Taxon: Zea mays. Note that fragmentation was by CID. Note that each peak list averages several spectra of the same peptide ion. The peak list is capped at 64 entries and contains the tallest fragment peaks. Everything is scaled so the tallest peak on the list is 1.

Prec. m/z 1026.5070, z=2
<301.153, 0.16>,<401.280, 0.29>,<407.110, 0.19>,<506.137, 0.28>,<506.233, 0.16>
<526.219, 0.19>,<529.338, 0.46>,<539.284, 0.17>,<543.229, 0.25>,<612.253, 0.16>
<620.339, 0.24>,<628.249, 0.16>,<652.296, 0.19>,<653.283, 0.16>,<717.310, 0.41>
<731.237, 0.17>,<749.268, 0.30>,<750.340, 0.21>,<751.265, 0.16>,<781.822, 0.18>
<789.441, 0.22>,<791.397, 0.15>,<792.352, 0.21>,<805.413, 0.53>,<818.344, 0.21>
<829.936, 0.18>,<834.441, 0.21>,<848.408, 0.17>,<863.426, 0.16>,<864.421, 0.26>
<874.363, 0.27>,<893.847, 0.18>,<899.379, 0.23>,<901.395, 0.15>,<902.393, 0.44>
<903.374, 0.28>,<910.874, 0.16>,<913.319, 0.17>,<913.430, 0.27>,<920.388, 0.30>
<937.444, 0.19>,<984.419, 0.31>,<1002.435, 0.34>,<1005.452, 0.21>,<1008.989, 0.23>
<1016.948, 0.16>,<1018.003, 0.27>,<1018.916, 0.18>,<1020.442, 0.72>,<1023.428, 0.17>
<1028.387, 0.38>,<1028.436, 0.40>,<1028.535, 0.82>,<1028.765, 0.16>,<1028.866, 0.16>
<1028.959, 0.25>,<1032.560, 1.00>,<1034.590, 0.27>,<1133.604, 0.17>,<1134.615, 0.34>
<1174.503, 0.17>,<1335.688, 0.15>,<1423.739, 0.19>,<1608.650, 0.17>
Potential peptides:
- VQEEGSSTTTPFC[+57.0215]VQILR, fairly high
Modifications: carbamidomethylation on C13; Calculated monoisotopic mass: 2050.9994 Da; Share of listed intensity explained: 30%; Backbone bonds with an ion: 8 of 17; Residues the ladder does not order: V1-E3, E4-G5, P11-V14, I16-R18
Assignments:
<301.153, 0.16> unassigned,<401.280, 0.29> y3,<407.110, 0.19> unassigned,<506.137, 0.28> unassigned,<506.233, 0.16> unassigned
<526.219, 0.19> b5-17,<529.338, 0.46> y4,<539.284, 0.17> unassigned,<543.229, 0.25> b5,<612.253, 0.16> b6-18
<620.339, 0.24> unassigned,<628.249, 0.16> unassigned,<652.296, 0.19> unassigned,<653.283, 0.16> unassigned,<717.310, 0.41> b7
<731.237, 0.17> unassigned,<749.268, 0.30> unassigned,<750.340, 0.21> unassigned,<751.265, 0.16> unassigned,<781.822, 0.18> unassigned
<789.441, 0.22> unassigned,<791.397, 0.15> unassigned,<792.352, 0.21> unassigned,<805.413, 0.53> unassigned,<818.344, 0.21> b8
<829.936, 0.18> unassigned,<834.441, 0.21> unassigned,<848.408, 0.17> y15^2,<863.426, 0.16> unassigned,<864.421, 0.26> unassigned
<874.363, 0.27> unassigned,<893.847, 0.18> unassigned,<899.379, 0.23> unassigned,<901.395, 0.15> b9-18,<902.393, 0.44> unassigned
<903.374, 0.28> unassigned,<910.874, 0.16> unassigned,<913.319, 0.17> unassigned,<913.430, 0.27> unassigned,<920.388, 0.30> unassigned
<937.444, 0.19> unassigned,<984.419, 0.31> unassigned,<1002.435, 0.34> b10-18,<1005.452, 0.21> unassigned,<1008.989, 0.23> unassigned
<1016.948, 0.16> unassigned,<1018.003, 0.27> prec-17^2,<1018.916, 0.18> unassigned,<1020.442, 0.72> b10,<1023.428, 0.17> unassigned
<1028.387, 0.38> unassigned,<1028.436, 0.40> unassigned,<1028.535, 0.82> unassigned,<1028.765, 0.16> unassigned,<1028.866, 0.16> unassigned
<1028.959, 0.25> unassigned,<1032.560, 1.00> y8,<1034.590, 0.27> unassigned,<1133.604, 0.17> y9,<1134.615, 0.34> unassigned
<1174.503, 0.17> unassigned,<1335.688, 0.15> y11,<1423.739, 0.19> unassigned,<1608.650, 0.17> unassigned